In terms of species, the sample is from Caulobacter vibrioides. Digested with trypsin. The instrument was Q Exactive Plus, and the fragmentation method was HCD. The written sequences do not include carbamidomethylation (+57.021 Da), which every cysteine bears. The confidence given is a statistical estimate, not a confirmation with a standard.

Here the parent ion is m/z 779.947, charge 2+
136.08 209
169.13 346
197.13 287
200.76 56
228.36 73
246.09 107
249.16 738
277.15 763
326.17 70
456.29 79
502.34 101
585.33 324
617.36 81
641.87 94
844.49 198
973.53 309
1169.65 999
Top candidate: LYLPVENIDLLTR (99%)
Modifications: none; Molecular formula: C72H119N17O21; Bonds covered: 6 of 12; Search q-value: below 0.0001; Source protein: Transcription-repair-coupling factor (mfd, A0A0H3C9F5); Organism: Caulobacter vibrioides; Observed mass: 1557.879 Da; Order taken from the database: L1-Y2, P4-V5, N7-I8, L10-R13
Annotated peaks:
502.34,y(4)
617.36,y(5)
844.49,y(7)
973.53,y(8)
1169.65,y(10)
585.33,y(10)++
641.87,y(11)++
277.15,b(2)
249.16,a(2)
169.13,int(PV-CO)
197.13,int(PV)
326.17,int(PVE)
136.08,immonium Y